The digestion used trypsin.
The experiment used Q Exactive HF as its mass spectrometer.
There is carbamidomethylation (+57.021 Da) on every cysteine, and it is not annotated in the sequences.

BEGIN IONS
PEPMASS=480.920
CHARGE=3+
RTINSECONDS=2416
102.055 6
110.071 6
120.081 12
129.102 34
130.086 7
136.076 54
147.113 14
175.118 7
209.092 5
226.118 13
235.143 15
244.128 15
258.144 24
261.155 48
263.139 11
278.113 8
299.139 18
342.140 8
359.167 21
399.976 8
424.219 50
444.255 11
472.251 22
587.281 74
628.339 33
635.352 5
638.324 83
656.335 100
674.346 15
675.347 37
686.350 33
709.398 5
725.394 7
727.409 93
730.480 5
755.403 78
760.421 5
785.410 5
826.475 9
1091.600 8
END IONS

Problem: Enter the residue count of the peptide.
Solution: Residue count: 12.

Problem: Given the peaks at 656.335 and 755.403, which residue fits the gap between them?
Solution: For a gap of 99.068, the match is valine (V), with residue mass 99.068.

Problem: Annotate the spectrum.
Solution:
- y1-H2O, 129.102
- y1-NH3, 130.086
- Imm-Y, 136.076
- y1, 147.113
- VY-CO internal, 235.143
- y2-NH3, 244.128
- y2, 261.155
- VY internal, 263.139
- YN internal, 278.113
- b3-NH3, 342.140
- b3, 359.167
- y3, 424.219
- a4, 444.255
- b4, 472.251
- y4, 587.281
- a6, 628.339
- b6-H2O, 638.324
- b6, 656.335
- y5, 686.350
- a7, 727.409
- b7, 755.403
- y6, 785.410

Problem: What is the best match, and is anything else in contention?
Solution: SDRLPSVVYYNK
Confidence: 99%